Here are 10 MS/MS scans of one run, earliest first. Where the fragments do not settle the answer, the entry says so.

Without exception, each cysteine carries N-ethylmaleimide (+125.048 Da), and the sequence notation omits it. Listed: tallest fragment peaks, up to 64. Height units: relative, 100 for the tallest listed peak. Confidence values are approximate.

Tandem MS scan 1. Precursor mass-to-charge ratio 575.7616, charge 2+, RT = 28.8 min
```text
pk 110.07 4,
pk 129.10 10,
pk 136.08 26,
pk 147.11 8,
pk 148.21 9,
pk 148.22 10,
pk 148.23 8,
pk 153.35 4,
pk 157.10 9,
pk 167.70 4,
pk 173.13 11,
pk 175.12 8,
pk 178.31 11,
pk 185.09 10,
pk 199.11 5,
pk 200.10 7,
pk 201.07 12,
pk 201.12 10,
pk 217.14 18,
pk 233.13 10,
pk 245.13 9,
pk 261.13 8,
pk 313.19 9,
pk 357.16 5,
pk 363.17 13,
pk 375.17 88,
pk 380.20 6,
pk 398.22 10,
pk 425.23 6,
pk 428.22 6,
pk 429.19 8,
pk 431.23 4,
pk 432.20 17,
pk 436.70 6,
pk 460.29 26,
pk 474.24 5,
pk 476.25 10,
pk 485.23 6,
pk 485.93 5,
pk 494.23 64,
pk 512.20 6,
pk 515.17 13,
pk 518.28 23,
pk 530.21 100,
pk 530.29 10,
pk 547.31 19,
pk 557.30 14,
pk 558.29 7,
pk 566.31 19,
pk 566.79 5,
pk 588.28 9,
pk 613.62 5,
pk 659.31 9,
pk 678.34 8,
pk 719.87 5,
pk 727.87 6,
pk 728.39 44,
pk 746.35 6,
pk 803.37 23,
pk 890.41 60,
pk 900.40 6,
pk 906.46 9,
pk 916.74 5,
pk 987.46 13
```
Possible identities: {"YPSGSAYSYR": "99%"}
Monoisotopic mass: 1149.5091 Da
Precursor mass error: -0.4 ppm
Intensity explained: 27%
Labelled peaks: y9++ (494.23), y8 (890.41), Y immonium (136.08), y7 (803.37), y9 (987.46), a2 (233.13), y5 (659.31), y4 (588.28), y1 (175.12), b2 (261.13), y6 (746.35), y9-H2O++ (485.23), y8-H2O++ (436.70)

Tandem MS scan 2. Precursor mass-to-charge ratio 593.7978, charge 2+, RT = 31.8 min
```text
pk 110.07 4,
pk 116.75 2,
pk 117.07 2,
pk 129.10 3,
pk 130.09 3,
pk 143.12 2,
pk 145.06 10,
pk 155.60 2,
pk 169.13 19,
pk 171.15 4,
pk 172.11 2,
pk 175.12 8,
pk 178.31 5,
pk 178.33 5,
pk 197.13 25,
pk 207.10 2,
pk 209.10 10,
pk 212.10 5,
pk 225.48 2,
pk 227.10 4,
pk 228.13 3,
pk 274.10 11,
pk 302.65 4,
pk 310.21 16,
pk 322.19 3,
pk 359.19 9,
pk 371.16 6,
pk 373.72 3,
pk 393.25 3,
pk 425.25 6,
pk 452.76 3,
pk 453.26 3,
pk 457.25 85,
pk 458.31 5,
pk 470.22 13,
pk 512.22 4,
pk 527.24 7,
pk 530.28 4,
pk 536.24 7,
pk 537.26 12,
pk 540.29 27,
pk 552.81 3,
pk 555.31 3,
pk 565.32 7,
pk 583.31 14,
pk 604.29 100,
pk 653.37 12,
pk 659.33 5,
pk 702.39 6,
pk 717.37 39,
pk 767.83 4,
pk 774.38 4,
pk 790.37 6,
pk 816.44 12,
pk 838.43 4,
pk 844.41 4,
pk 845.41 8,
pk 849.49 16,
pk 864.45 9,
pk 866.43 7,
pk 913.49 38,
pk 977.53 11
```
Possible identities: {"SGEPVLPQGM[Oxidation]R": "99%"}
Monoisotopic mass: 1185.5812 Da
Precursor mass error: -0.1 ppm
Intensity explained: 72%
Labelled peaks: y5 (604.29), y8++ (457.25), y6 (717.37), y8 (913.49), y5-CH4SO (540.29), internal PV (197.13), internal PV-CO (169.13), internal PVL (310.21), y8-CH4SO (849.49), b6 (583.31), b5 (470.22), y6-CH4SO (653.37), y7 (816.44), b3 (274.10), b2 (145.06), y6++ (359.19), y1 (175.12), y8-CH4SO++ (425.25), b4 (371.16), internal EP (227.10), y5++ (302.65), a6 (555.31), a2 (117.07)

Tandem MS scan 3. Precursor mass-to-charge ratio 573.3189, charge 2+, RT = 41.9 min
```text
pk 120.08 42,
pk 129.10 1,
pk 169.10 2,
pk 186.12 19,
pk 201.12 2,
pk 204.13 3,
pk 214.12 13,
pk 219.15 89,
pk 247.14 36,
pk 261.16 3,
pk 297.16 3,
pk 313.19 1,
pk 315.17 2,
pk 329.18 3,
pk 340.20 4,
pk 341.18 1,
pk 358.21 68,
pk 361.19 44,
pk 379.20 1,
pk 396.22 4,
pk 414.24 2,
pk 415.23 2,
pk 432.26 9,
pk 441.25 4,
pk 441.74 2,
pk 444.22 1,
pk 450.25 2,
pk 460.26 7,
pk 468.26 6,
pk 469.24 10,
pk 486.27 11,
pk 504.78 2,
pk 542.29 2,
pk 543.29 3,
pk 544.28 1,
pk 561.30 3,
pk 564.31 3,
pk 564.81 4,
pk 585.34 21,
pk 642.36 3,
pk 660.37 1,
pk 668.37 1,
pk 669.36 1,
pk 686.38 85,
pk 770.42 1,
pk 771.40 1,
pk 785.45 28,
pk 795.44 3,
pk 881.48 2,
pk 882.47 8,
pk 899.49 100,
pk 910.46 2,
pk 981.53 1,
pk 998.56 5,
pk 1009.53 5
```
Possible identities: {"FVNVTVQPGGK": "99%"}
Monoisotopic mass: 1144.6241 Da
Precursor mass error: -0.7 ppm
Intensity explained: 95%
Labelled peaks: y9 (899.49), a2 (219.15), y7 (686.38), y4 (358.21), b3 (361.19), F immonium (120.08), b2 (247.14), y8 (785.45), y6 (585.34), y2-H2O (186.12), internal VN (214.12), y5 (486.27), y5-NH3 (469.24), a4 (432.26), y9-NH3 (882.47), b4 (460.26), y10 (998.56), parent-NH3++ (564.81), y4-H2O (340.20), y9-H2O++ (441.25), b5-H2O (543.29), internal NVT-H2O (297.16), b5 (561.30), b6-H2O (642.36), internal TVQ (329.18), y3 (261.16), y2 (204.13), parent-H2O++ (564.31), internal NVT (315.17), y9-H2O (881.48), internal VNVT (414.24), y9-NH3++ (441.74), y9++ (450.25), internal VT (201.12), y10-NH3 (981.53), y4-NH3 (341.18), y1-H2O (129.10), b5-NH3 (544.28), y7-NH3 (669.36), b7-NH3 (771.40), y7-H2O (668.37), internal VNV (313.19), b7-H2O (770.42), b6 (660.37)

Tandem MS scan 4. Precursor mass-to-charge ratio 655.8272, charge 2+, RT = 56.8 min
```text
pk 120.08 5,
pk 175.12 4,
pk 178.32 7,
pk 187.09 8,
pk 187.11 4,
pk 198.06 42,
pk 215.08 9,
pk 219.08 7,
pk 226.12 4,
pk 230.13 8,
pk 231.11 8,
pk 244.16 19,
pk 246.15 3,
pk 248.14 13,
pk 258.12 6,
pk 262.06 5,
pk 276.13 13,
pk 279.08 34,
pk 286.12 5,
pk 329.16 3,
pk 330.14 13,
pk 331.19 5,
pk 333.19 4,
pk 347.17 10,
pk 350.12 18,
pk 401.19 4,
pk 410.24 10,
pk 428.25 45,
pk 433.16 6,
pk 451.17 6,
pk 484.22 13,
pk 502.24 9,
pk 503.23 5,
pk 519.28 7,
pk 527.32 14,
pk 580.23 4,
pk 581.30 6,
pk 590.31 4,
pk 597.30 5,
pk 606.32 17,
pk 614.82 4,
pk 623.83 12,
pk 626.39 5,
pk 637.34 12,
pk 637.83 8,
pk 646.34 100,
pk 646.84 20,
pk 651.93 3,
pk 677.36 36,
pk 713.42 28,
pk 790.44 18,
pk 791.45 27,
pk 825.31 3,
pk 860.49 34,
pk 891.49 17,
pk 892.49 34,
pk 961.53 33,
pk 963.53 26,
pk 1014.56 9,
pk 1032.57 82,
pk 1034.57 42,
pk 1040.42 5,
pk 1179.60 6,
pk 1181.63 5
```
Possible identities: {"MM[Oxidation]ATFSVVPSPK": "98%"}
Monoisotopic mass: 1309.6410 Da
Precursor mass error: -0.9 ppm
Intensity explained: 41%
Labelled peaks: y10 (1032.57), y4 (428.25), b2 (279.08), y8 (860.49), y9 (961.53), y7 (713.42), y2 (244.16), b3 (350.12), y5 (527.32), parent-CH4SO++ (623.83), y4-H2O (410.24), y10-H2O (1014.56), b2-CH4SO (215.08), b4 (451.17), y11-H2O++ (581.30), y11 (1179.60), b4-H2O (433.16), F immonium (120.08), b3-CH4SO (286.12), y3 (331.19), y6 (626.39), y11++ (590.31), b5-H2O (580.23)
Probably mixed in: QFAATIASSVSAR [z=2] - y1 (175.12), y2 (246.15), b2 (276.13), y3 (333.19), b3 (347.17), y5 (519.28), y6 (606.32), y7 (677.36), y8 (790.44), y9 (891.49)

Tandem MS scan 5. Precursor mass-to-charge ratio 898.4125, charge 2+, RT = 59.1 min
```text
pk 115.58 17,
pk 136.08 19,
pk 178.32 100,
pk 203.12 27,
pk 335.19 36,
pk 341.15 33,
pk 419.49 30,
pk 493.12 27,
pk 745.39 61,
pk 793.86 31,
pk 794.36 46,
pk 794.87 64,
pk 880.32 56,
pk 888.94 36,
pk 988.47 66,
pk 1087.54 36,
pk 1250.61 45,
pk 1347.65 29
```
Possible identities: {"MVDEAYVDQPSWVEK": "90%"}
Monoisotopic mass: 1794.8135 Da
Precursor mass error: -1.7 ppm
Intensity explained: 33%
Labelled peaks: y8 (988.47), y6 (745.39), y10 (1250.61), y9 (1087.54), a2 (203.12), Y immonium (136.08)

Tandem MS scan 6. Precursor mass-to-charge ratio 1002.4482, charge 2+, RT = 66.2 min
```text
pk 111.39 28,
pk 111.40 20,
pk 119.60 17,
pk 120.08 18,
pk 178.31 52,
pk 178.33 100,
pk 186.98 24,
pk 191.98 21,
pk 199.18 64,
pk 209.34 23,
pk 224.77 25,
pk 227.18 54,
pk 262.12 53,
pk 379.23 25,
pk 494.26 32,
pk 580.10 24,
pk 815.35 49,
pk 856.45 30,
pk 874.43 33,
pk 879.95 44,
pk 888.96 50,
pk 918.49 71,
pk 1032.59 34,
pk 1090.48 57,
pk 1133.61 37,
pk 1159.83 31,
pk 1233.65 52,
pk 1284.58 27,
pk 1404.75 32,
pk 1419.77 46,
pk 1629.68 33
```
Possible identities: {"FNITEDGHSEWVSCVR": "90%"}
Monoisotopic mass: 2002.8843 Da
Precursor mass error: -1.2 ppm
Intensity explained: 22%
Labelled peaks: y8 (1090.48), b2 (262.12), y13++ (815.35), y6 (874.43), y13 (1629.68), y10 (1284.58), F immonium (120.08)

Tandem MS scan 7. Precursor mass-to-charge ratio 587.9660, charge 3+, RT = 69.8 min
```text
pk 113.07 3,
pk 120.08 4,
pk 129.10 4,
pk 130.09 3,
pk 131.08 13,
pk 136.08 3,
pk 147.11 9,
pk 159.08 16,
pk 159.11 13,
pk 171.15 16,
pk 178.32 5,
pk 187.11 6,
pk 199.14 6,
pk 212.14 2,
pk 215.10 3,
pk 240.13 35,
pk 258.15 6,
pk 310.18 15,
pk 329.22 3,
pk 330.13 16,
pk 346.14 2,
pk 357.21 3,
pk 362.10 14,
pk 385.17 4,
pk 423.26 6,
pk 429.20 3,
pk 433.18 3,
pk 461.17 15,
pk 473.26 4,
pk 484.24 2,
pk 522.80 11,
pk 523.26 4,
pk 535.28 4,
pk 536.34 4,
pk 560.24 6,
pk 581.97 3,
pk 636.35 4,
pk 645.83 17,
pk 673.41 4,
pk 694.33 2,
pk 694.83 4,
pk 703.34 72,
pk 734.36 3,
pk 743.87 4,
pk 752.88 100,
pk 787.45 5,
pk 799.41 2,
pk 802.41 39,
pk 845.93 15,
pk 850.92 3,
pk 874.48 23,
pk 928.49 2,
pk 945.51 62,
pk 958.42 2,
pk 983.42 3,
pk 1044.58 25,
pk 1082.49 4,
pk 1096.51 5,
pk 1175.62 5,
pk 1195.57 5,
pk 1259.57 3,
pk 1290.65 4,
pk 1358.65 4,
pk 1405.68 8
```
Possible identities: {"ASVVDDMVASNHLLYK": "99%"}
Monoisotopic mass: 1760.8767 Da
Precursor mass error: -0.3 ppm
Intensity explained: 90%
Labelled peaks: y13++ (752.88), y12++ (703.34), y8 (945.51), y14++ (802.41), b3-H2O (240.13), y9 (1044.58), y7 (874.48), y11++ (645.83), b2 (159.08), internal VDD (330.13), internal VV-CO (171.15), internal VDDM (461.17), y2 (310.18), y15++ (845.93), internal DDM (362.10), a2 (131.08), internal SV-CO (159.11), y9++ (522.80), y1 (147.11), y12 (1405.68), y3 (423.26), internal SV (187.11), internal VV (199.14), b3 (258.15), y6 (787.45), y10 (1175.62), y12-NH3++ (694.83), y11 (1290.65), y8++ (473.26), y1-H2O (129.10), y13-H2O++ (743.87), y4 (536.34), y5 (673.41), y14+++ (535.28), internal VVDD (429.20), Y immonium (136.08), b4 (357.21), parent-H2O+++ (581.97), a4 (329.22), y1-NH3 (130.09), internal VD (215.10), y12-H2O++ (694.33), internal DMV (346.14), y8-NH3 (928.49)

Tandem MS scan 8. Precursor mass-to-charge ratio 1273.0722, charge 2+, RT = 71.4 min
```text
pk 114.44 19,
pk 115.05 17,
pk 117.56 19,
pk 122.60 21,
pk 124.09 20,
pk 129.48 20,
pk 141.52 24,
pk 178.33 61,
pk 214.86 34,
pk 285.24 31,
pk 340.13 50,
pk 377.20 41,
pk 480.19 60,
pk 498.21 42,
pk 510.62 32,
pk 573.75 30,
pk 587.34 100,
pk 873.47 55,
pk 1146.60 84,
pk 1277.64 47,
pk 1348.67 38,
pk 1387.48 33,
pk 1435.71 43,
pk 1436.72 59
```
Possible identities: {"EPMSAFSDSSASAMSSVQASPIMAR": "90%"}
Monoisotopic mass: 2544.1295 Da
Precursor mass error: +0.2 ppm
Intensity explained: 57%
Labelled peaks: y5 (587.34), y11 (1146.60), y14 isotope (1436.72), y8 (873.47), b3-H2O (340.13), y12 (1277.64), y14 (1435.71), b5-H2O (498.21), y3 (377.20), y13 (1348.67)

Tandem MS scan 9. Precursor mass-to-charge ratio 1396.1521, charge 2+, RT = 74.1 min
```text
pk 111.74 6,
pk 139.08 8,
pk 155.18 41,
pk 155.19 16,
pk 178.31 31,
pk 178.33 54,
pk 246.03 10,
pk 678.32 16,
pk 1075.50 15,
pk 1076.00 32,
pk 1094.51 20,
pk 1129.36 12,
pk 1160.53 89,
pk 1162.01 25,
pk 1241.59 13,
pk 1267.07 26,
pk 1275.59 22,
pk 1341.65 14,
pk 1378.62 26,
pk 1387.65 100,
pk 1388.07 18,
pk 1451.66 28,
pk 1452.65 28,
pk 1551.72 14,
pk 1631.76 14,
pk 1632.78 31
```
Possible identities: {"IEQVGDSLDHFVGSFPGPSGSPYEGGR": "60%"}
Labelled peaks: parent-NH3++ (1387.65), y12 (1160.53), y21++ isotope (1076.00), y15 isotope (1452.65), y15 (1451.66), b10 (1094.51), y6 (678.32), y21++ (1075.50), b15 (1631.76), b11 (1241.59)

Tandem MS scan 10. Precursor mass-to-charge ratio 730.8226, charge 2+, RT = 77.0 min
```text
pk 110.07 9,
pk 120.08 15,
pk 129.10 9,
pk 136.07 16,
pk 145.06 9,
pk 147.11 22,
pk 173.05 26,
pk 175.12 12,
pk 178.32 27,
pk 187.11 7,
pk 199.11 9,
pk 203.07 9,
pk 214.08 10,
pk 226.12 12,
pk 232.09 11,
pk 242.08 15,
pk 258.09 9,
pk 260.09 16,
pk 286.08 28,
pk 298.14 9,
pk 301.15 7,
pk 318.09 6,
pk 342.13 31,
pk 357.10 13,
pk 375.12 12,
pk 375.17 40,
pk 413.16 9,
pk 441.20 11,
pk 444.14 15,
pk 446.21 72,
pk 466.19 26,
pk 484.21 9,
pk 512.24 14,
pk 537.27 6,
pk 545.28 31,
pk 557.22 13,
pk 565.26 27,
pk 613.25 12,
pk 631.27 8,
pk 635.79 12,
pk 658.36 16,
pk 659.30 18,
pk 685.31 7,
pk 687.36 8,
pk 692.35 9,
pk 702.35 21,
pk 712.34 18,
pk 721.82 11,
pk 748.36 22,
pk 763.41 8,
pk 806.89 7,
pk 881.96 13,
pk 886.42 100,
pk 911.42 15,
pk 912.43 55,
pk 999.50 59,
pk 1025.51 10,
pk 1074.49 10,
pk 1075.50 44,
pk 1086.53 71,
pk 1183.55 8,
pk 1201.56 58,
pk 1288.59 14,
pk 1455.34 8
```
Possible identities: {"DGSDSLCLVACK": "99%"}
Monoisotopic mass: 1459.6323 Da
Precursor mass error: -1.1 ppm
Intensity explained: 52%
Protein: protein-histidine N-methyltransferase (FGENESH: predicted gene_7.324, A0A0K3CGI1)
Labelled peaks: y6 (886.42), y3 (446.21), y8 (1086.53), y7 (999.50), y9 (1201.56), y2 (375.17), y4 (545.28), b2 (173.05), y1 (147.11), b3 (260.09), y5 (658.36), b5-H2O (444.14), b3-H2O (242.08), y10 (1288.59), b6-H2O (557.22), b4-H2O (357.10), y10-H2O++ (635.79), b4 (375.12), parent-H2O++ (721.82), a3 (232.09), a2 (145.06), y1-H2O (129.10), internal SD (203.07), y9-H2O (1183.55)

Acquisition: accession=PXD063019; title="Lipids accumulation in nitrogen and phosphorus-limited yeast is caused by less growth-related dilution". Organisms in this study: Yarrowia lipolytica and Rhodotorula toruloides. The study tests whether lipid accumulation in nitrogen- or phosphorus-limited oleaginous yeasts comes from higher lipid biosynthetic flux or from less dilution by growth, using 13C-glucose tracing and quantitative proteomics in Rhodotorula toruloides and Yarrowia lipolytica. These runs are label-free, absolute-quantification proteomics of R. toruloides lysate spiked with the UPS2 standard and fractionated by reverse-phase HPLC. Sample conditions: strain: IFO0880; material: cells; method: label-free data-dependent acquisition, Orbitrap Fusion Lumos. The proteins underwent trypsin digestion. These are HCD spectra.